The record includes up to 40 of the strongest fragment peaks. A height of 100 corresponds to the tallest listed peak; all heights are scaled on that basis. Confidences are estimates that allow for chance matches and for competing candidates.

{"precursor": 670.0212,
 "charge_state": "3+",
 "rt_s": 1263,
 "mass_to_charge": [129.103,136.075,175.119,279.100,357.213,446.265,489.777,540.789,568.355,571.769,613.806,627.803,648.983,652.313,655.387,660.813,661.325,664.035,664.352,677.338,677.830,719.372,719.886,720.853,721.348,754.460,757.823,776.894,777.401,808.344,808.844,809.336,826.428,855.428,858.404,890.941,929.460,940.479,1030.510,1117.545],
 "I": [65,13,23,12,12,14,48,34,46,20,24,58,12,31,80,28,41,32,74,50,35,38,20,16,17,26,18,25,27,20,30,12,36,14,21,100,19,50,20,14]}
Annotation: 175.12 y1 +R, 568.36 y5, 655.39 y6 +S, 754.46 y7 +V, 446.27 y8^2 +H, 489.78 y9^2 +S, 719.37 y14^2, 776.89 y15^2 +D, 826.43 y16^2 +V, 890.94 y17^2 +E, 940.48 y18^2 +V, 357.21 b3 +KVE, 1030.51 b10, 1117.55 b11 +S, 627.80 b12^2 +H, 677.34 b13^2 +V, 720.85 b14^2 +S, 664.35 p-NH3^3, 721.35 b14^2 M+1, 777.40 y15^2 M+1
Sequence: KVEVDGSLSDSHVSPPAKR - 99%
Elemental formula: C85H142N26O30
Theoretical neutral mass: 2007.0385 Da
Matched intensity: 61%
Order not fixed by the main ion series: G6-D10, P15-K18

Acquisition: Fragmentation method: HCD. Origin: chemical peptide synthesis.